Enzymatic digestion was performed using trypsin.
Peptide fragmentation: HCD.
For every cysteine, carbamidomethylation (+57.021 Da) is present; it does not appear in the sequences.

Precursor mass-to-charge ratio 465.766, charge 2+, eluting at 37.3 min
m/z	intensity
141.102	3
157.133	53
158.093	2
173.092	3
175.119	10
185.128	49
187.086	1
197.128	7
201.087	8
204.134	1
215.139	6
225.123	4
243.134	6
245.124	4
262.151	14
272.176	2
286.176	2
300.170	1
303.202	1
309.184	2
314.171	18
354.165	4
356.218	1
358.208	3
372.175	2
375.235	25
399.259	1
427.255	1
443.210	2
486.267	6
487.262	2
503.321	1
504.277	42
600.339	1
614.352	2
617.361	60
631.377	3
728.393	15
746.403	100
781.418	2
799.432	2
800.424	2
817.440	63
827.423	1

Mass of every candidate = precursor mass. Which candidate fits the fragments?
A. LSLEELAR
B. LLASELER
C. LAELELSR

Result: C, LAELELSR.

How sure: confident, 99%
Labelled peaks:
- y1, 175.119
- y2, 262.151
- y3, 375.235
- y4, 504.277
- y5, 617.361
- y5^2, 309.184
- y6, 746.403
- y7, 817.440
- b2, 185.128
- b3, 314.171
- b4, 427.255
- y1-NH3, 158.093
- y2-NH3, 245.124
- y3-NH3, 358.208
- y4-H2O, 486.267
- y5-NH3, 600.339
- y6-H2O, 728.393
- y7-H2O, 799.432
- a2, 157.133
- a3, 286.176
- a4, 399.259
- int. AE-CO, 173.092
- int. AE, 201.087
- int. EL-CO, 215.139
- int. EL-H2O, 225.123
- int. EL, 243.134
- int. ELE-H2O, 354.165
- int. LEL, 356.218
- int. ELE, 372.175
- int. AELE, 443.210